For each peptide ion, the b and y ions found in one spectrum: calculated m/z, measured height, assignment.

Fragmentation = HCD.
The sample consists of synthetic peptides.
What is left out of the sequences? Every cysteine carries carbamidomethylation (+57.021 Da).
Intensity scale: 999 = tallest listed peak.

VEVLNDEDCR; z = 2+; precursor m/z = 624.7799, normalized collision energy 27
175.119 30 y1
229.118 999 b2
328.187 420 b3
335.150 200 y2
404.648 20 y6^2
441.271 40 b4
450.177 70 y3
461.190 50 y7^2
510.724 100 y8^2
555.314 10 b5
575.246 20 y9^2
579.219 120 y4
694.246 180 y5
808.289 609 y6
921.373 500 y7
1020.441 370 y8
1149.484 50 y9

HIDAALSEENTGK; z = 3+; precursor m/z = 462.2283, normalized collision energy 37
147.113 210 y1
204.134 280 y2
251.150 450 b2
305.182 330 y3
366.177 270 b3
382.675 20 y7^2
419.225 200 y4
437.214 579 b4
508.251 999 b5
510.254 30 y10^2
548.267 330 y5
621.336 130 b6
677.310 210 y6
708.367 20 b7
764.342 410 y7
877.426 20 y8

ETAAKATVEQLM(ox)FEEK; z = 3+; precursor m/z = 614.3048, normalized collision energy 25
147.113 158 y1
203.103 140 y3^2
231.098 158 b2
276.155 193 y2
350.155 70 y5^2
405.198 105 y3
406.697 228 y6^2
451.235 105 b9^2
470.726 140 y7^2
515.264 105 b10^2
535.247 123 y8^2
552.266 526 y4
635.305 35 y10^2
673.352 35 b7
699.302 999 y5
734.871 123 y12^2
770.390 140 y13^2
805.908 579 y14^2
812.386 946 y6
856.432 105 y15^2
901.463 105 b9
940.444 526 y7
1029.521 88 b10
1069.487 228 y8

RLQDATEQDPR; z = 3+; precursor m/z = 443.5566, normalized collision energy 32
175.119 90 y1
199.629 10 b3^2
257.143 20 b4^2
270.192 60 b2
272.172 999 y2
343.185 20 b6^2
387.199 20 y3
398.251 70 b3
513.278 440 b4
515.257 90 y4
584.315 180 b5
644.300 80 y5
685.363 60 b6
745.348 50 y6
814.405 30 b7

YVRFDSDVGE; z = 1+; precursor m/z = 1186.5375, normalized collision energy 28
263.139 30 b2
419.240 90 b3
566.309 30 b4
681.336 529 b5
768.367 50 b6
883.394 999 b7
924.406 30 y8
982.463 40 b8
1039.484 60 b9

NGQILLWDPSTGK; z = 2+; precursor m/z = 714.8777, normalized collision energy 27
147.113 20 y1
172.072 70 b2
204.134 50 y2
300.130 999 b3
305.182 50 y3
392.214 30 y4
413.214 440 b4
489.267 979 y5
526.298 220 b5
604.294 390 y6
629.346 10 y11^2
639.382 130 b6
790.373 839 y7
825.462 40 b7
903.457 749 y8
940.489 20 b8
1016.541 889 y9
1129.625 390 y10
1257.684 10 y11

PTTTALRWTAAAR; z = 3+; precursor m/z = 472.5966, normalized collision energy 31
175.119 70 y1
199.108 80 b2
388.230 20 y4
416.233 10 y7^2
472.775 70 y8^2
489.278 20 y5
508.293 80 y9^2
550.298 10 b10^2
558.817 180 y10^2
609.341 779 y11^2
659.865 999 y12^2
675.357 40 y6
927.505 10 b8

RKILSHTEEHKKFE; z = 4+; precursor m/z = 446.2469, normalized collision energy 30
148.060 818 y1
256.189 272 b4^2
285.203 272 b2
295.129 363 y2
344.692 999 y5^2
368.235 726 b6^2
395.528 454 y9^3
398.287 363 b3
409.214 272 y6^2
411.223 182 b10^3
418.759 182 b7^2
423.224 454 y3
424.539 363 y10^3
453.921 272 b11^3
483.280 454 b8^2
496.620 363 b12^3
511.371 182 b4
524.259 818 y8^2
545.642 545 b13^3
547.801 726 b9^2
551.319 545 y4
592.788 454 y9^2
598.404 182 b5
636.304 545 y10^2
680.378 182 b11^2
688.378 182 y5
692.846 91 y11^2

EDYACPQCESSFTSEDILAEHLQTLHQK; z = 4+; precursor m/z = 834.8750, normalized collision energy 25
245.077 80 b2
275.171 20 y2
408.140 120 b3
412.230 30 y3
479.177 110 b4
602.825 50 y10^2
621.658 20 y16^3
626.362 20 y5
639.208 440 b5
659.367 110 y11^2
670.681 30 y17^3
715.909 90 y12^2
773.423 210 y13^2
825.060 80 y21^3
837.944 180 y14^2
864.319 70 b7
867.505 20 y7
881.460 549 y15^2
900.097 999 y23^3
931.984 639 y16^2
953.441 230 y24^3
1005.518 360 y17^2
1049.034 250 y18^2
1092.550 340 y19^2
1153.392 60 b9
1157.072 130 y20^2
1204.643 30 y10
1237.087 180 y21^2

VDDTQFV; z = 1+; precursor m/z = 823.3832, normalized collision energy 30
330.130 609 b3
393.213 410 y3
431.177 679 b4
559.236 999 b5
706.304 879 b6

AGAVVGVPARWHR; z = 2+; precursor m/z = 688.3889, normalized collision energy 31
129.066 60 b2
175.119 999 y1
200.103 290 b3
299.171 460 b4
312.178 70 y2
398.240 70 b5
411.728 120 y6^2
455.261 280 b6
461.262 30 y7^2
489.773 90 y8^2
498.257 110 y3
539.307 90 y9^2
554.330 90 b7
588.841 80 y10^2
601.333 20 b12^2
624.360 80 y11^2
652.870 50 y12^2
822.448 280 y6
878.521 60 b10
921.517 70 y7
978.538 140 y8
1064.600 40 b11
1077.606 100 y9
1201.659 549 b12